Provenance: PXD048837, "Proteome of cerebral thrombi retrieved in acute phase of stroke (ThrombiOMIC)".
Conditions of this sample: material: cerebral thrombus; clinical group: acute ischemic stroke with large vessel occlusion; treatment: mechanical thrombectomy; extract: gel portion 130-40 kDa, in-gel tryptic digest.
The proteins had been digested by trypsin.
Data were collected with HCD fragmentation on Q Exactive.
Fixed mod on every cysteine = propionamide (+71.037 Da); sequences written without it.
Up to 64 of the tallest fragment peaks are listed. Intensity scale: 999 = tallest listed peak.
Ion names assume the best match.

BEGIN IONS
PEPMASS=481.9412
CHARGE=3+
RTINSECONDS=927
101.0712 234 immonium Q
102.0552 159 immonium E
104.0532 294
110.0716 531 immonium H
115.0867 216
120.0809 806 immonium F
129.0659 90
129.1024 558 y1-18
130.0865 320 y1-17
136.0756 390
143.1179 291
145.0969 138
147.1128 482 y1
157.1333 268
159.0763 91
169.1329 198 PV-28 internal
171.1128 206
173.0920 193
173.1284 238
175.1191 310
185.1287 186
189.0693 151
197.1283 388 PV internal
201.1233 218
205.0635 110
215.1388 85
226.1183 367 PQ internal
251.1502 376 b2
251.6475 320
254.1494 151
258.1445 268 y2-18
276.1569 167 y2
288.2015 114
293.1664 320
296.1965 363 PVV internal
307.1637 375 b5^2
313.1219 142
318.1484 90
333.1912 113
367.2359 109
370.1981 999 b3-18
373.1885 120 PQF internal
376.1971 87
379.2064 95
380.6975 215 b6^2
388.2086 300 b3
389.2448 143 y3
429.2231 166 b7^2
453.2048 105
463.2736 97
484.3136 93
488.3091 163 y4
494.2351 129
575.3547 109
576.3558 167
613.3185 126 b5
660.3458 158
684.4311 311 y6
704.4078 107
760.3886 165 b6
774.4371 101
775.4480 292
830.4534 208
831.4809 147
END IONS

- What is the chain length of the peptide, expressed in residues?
  Residue count: 12.

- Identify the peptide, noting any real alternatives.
  HLHPQFPVVIEK (firm)

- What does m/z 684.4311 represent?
  The identity of the m/z 684.4311 peak is y6: the last 6 residues (PVVIEK), charge 1+.